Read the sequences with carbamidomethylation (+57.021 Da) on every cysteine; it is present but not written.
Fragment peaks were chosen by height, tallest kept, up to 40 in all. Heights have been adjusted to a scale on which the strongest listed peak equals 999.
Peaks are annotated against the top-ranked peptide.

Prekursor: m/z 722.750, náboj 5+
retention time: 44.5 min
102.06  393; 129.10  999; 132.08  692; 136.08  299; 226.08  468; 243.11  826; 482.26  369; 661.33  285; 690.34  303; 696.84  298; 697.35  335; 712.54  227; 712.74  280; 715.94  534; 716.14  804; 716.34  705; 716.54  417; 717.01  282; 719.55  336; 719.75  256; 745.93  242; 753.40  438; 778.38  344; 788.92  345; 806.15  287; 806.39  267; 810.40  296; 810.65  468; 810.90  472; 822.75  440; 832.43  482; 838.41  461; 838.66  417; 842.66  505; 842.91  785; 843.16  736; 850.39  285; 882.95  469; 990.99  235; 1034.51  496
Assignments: y10++ 482.26, y13++ +DKD 661.33, y15++ +LA 753.40, y16++ +A 788.92, y17++ +S 832.43, y18++ +T 882.95, y20++ +SE 990.99, y21++ +S 1034.51, y25+++ 822.75, b2 +NQ 243.11, y1-H2O 129.10, b2-NH3 226.08, Imm-E 102.06
Possible sequences:
1. NQEENTGNEKPSTISSETSALADKDASAKN(deam)SVASK [70%]

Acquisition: Recorded for this sample: material: tempeh; extract: SDS lysate, S-Trap tryptic peptides. For digestion, trypsin was used. Fragment spectra were generated by HCD and measured on Orbitrap Exploris 480.